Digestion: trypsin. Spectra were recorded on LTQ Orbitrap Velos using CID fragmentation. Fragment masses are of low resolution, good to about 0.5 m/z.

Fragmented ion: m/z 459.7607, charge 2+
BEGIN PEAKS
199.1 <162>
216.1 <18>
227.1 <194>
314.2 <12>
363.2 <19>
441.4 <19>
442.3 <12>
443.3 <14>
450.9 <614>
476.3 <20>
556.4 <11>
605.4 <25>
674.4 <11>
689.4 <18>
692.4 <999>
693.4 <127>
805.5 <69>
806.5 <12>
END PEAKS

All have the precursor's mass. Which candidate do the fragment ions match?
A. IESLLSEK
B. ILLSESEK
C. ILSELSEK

Answer: C

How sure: confident
Labelled peaks: {"y(6)": 692.4, "precursor-H2O 2+": 450.9, "b(2)": 227.1, "a(2)": 199.1, "y(6) M+1": 693.4, "y(7)": 805.5, "y(5)": 605.4, "y(3)": 363.2, "b(4)": 443.3, "y(7) M+1": 806.5, "b(3)": 314.2, "b(5)": 556.4, "y(6)-H2O": 674.4}